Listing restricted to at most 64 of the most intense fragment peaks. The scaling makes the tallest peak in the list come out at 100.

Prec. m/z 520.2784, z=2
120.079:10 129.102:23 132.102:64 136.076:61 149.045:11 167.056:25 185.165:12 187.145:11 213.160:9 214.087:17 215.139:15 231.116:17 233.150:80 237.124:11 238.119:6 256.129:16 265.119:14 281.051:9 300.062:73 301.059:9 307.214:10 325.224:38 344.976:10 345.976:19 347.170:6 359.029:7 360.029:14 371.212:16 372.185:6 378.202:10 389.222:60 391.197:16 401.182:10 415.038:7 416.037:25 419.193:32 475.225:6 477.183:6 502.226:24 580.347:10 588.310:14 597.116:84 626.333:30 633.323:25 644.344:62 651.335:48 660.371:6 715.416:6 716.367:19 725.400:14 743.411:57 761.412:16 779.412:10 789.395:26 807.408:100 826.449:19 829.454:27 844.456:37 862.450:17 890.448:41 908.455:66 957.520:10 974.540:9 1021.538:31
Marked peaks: y1 132.102; y2 233.150; y6 651.335; b3 389.222; b6 644.344; b7 807.408; b8 908.455; y2-H2O 215.139; y3-H2O 378.202; y6-H2O 633.323; b3-CH4SO 325.224; b3-H2O 371.212; b6-CH4SO 580.347; b6-H2O 626.333; b7-CH4SO 743.411; b7-H2O 789.395; b8-CH4SO 844.456; b8-H2O 890.448; a7 779.412; int(TY-CO) 237.124; int(PGT-H2O) 238.119; int(PGT) 256.129; int(TY) 265.119; int(PGTY) 419.193; imm Y 136.076
Call: KLM[Oxidation]PGTYTL
Probability: 99%
Elemental formula: C47H78N10O14S
Bond coverage: 4 of 8
Protein: Fibrillin-2 (FBN2, P35556)
Position in protein: 2862-2870
Observed mass: 1038.542 Da
Order not shown by the fragments: K1-M3, P4-T6

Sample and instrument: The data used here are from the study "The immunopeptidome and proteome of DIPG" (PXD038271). The sample was sourced from Homo sapiens. Sample details: strain: SU-DIPG35; material: cultured cells; health: diffuse intrinsic pontine glioma; medium: tumor stem medium; extract: HLA-A2 peptide pull-down (BB7.2); method: Q Exactive Plus, nanoLC-MS/MS DDA. Digestion protocol: none (no protease).